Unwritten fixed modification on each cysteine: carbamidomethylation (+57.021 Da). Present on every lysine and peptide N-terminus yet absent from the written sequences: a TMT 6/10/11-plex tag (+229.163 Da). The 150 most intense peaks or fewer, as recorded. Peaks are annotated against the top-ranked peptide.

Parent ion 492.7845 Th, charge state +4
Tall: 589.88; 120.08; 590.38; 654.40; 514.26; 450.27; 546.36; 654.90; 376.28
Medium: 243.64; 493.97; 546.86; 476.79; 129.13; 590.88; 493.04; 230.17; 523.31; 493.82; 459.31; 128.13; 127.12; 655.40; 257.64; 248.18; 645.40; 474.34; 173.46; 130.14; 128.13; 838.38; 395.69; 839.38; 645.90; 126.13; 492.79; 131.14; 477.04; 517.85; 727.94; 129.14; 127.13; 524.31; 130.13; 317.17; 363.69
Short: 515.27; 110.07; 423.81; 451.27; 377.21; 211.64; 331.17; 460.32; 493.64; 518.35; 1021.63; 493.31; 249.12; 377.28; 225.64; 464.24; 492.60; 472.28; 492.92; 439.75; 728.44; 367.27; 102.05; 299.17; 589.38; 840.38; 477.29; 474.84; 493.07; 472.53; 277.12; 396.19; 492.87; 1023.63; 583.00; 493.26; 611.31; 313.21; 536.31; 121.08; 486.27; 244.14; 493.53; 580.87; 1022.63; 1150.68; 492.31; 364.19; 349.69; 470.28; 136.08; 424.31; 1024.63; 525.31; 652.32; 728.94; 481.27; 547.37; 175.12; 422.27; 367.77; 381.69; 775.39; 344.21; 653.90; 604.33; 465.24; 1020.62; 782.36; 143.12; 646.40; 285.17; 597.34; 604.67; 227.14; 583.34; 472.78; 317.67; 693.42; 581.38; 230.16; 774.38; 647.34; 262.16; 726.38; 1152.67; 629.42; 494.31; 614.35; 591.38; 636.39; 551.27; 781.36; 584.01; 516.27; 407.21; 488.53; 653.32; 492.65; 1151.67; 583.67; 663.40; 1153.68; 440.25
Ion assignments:
102.05	immonium E
110.07	immonium H
120.08	immonium F
121.08	immonium F iso1
126.13	reporter
127.12	reporter
127.13	reporter
128.13	reporter
128.13	reporter
129.13	reporter
129.14	reporter
130.13	reporter
130.14	reporter
131.14	reporter
230.17	whole tag
249.12	internal FE-28
257.64	b2^2
277.12	internal FE
331.17	b3^2
367.27	y2^2
367.77	y2^2 iso1
376.28	y1
377.21	b1
377.28	y1 iso1
395.69	b4^2
396.19	b4^2 iso1
423.81	y3^2
424.31	y3^2 iso1
450.27	b2-64
451.27	b2-64 iso1
474.34	y4^2
474.84	y4^2 iso1
476.79	p-64^4
477.04	p-64^4 iso1
477.29	p-64^4 iso2
486.27	a2
488.53	p-17^4
492.79	p^4
493.04	p^4 iso1
514.26	b2
515.27	b2 iso1
516.27	b2 iso2
517.85	y5^2
518.35	y5^2 iso1
546.36	y6^2
546.86	y6^2 iso1
547.37	y6^2 iso2
580.87	y7-18^2
581.38	y7-18^2 iso1
589.88	y7^2
590.38	y7^2 iso1
590.88	y7^2 iso2
591.38	y7^2 iso3
597.34	b3-64
645.40	y8-18^2
645.90	y8-18^2 iso1
646.40	y8-18^2 iso2
654.40	y8^2
654.90	y8^2 iso1
655.40	y8^2 iso2
726.38	b4-64
727.94	y9^2
728.44	y9^2 iso1
728.94	y9^2 iso2
Call: M(+15.99)HFESGSTLKK - 0.99
PTMs: oxidation on M1; Formula: C79[13C]12H149N18[15N]3O24S; Precursor error: -1.5 ppm; Cleavages seen: 10 of 10
Probably mixed in: SM(+15.99)STEGLM(+15.99)K, charge 3, m/z 491.93; its peaks: b2 464.24, y2 523.31, b3 551.27, y3 636.39, b4 652.32, y4 693.42, b5 781.36, b6 838.38

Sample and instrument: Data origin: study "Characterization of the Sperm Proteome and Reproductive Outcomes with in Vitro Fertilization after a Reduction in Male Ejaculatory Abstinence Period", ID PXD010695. The material is from Homo sapiens. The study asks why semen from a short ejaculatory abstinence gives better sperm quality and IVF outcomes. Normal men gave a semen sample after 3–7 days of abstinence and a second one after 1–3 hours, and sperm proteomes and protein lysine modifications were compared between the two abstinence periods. Sample conditions: material: sperm from semen; clinical group: normal. Proteins were subjected to digestion with trypsin. The instrument in this experiment was Orbitrap Fusion; ions were fragmented by HCD.